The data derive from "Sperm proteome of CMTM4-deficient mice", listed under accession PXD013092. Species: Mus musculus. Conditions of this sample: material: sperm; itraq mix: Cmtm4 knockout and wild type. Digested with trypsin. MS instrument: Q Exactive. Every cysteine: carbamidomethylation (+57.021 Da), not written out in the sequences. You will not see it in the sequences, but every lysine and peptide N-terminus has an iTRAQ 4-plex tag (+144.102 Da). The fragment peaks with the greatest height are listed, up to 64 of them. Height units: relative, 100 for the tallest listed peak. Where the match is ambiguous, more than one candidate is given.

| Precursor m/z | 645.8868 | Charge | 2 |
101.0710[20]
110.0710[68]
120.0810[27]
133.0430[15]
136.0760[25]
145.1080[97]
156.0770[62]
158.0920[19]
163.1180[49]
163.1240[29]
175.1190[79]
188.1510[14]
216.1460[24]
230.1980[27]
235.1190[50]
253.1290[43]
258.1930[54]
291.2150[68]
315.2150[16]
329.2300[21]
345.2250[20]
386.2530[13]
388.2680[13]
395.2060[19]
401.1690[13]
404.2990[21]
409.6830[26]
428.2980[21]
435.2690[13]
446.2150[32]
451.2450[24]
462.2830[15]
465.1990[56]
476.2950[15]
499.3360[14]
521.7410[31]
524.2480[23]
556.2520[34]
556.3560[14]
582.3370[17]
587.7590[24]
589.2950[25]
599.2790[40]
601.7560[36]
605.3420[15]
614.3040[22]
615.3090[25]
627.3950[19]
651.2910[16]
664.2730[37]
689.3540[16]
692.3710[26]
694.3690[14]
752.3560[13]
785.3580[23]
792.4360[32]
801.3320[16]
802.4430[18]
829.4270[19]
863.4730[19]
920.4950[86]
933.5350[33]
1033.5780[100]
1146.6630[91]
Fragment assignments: y1 (175.1190) | y8 (792.4360) | y9 (863.4730) | y10 (920.4950) | y11 (1033.5780) | b1 (258.1930) | b3 (428.2980) | b4 (499.3360) | b5 (556.3560) | b6 (627.3950) | y1-NH3 (158.0920) | a1 (230.1980) | Imm-Y (136.0760) | tag ion (145.1080)
Call: LLGAGAVAYGVR - confident, 99%
Mods: only the fixed ones
Calculated mass: 1289.7578 Da
Intensity explained: 30%
Backbone bonds with an ion: 7 of 11
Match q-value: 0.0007
Organism: Mus musculus
Precursor neutral mass: 1289.759 Da
Peptide ends: one end was not made by the enzyme